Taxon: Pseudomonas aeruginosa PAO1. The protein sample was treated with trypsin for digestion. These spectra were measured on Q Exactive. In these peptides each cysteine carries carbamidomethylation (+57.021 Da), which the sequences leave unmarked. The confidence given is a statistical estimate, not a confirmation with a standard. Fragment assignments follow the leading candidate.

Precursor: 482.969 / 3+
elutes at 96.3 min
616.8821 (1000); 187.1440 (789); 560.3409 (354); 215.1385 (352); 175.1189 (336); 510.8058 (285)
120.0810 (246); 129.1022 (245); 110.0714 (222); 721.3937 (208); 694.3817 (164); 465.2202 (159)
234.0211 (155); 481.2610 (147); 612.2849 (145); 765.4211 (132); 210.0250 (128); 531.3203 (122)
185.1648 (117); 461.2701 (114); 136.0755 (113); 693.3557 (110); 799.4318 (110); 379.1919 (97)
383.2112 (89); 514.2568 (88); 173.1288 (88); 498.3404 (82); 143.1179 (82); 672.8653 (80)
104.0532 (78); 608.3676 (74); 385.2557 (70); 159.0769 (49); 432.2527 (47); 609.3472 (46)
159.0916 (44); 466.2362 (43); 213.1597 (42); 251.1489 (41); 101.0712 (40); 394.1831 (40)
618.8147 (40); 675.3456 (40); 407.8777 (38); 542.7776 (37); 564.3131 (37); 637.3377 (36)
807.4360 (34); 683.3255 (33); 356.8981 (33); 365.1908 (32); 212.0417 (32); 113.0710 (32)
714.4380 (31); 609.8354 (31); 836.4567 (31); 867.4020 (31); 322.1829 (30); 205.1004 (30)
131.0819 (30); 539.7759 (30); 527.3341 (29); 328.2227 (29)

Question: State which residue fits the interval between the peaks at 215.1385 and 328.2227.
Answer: Spacing 113.0842 -> leucine or isoleucine (L/I), residue mass 113.0841.

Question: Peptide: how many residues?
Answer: It contains 13 residues.

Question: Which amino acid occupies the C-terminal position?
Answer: Arginine, symbol R.

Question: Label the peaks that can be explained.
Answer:
110.0714	imm H
175.1189	y1
185.1648	internal-LV-28
187.1440	a2
213.1597	internal-LV
215.1385	b2
328.2227	b3
461.2701	y8^2
510.8058	y9^2
527.3341	y5
560.3409	y10^2
608.3676	y11-17^2
616.8821	y11^2

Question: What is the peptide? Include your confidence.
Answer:
1. TLLVVTHRPALAR	confident
Another precursor seems to contribute: HGQAAFAAYVEKR, 3+, precursor 483.25. Ions: b4 394.1831, y3 432.2527, b5 465.2202, y4 531.3203, b6 612.2849, b7 683.3255, y6 765.4211, y7 836.4567